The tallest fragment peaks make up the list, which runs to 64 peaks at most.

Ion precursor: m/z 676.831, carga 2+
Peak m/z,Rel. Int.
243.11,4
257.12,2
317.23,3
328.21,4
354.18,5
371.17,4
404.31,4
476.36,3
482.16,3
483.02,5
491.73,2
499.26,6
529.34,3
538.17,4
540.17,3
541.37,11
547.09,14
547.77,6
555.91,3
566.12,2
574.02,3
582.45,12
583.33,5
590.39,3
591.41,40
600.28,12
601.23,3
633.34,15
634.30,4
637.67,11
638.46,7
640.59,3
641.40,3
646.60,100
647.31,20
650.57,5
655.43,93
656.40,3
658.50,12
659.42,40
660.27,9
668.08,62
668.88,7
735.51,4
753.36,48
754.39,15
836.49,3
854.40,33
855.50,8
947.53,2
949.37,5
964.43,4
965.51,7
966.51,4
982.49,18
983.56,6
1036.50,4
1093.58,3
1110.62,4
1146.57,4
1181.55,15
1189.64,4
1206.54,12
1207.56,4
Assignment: [+43.0058]-QAQQTPDHSAVK
Probability: 85%
PTMs: carbamylation on the N-terminus
Chemical formula: C55H89N19O21
Backbone bonds with an ion: 9 of 11
Protein: Surfactin synthase subunit 2 (srfAB, Q04747)
Taxon: Bacillus subtilis
Annotated peaks:
317.23  y3
404.31  y4
541.37  y5
753.36  y7
854.40  y8
982.49  y9
491.73  y9++
1110.62  y10
555.91  y10++
1181.55  y11
591.41  y11++
243.11  b2
371.17  b3
499.26  b4
600.28  b5
949.37  b8
1036.50  b9
1206.54  b11
836.49  y8-H2O
964.43  y9-H2O
965.51  y9-NH3
1093.58  y10-NH3
354.18  b3-NH3
482.16  b4-NH3
582.45  y11-H2O++ or b5-H2O
668.08  precursor-H2O++
601.23  b5 isotope
754.39  y7 isotope
855.50  y8 isotope
966.51  y9-NH3 isotope
983.56  y9 isotope
1207.56  b11 isotope

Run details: The sample was taken from Bacillus subtilis subsp. subtilis str. 168. Experimental condition: strain: 168 trp+; material: cells; extract: Lys-C digest; method: LTQ Orbitrap Elite, CID. Fragmentation by CID. Low-resolution MS/MS; allow 0.5 m/z on fragment masses.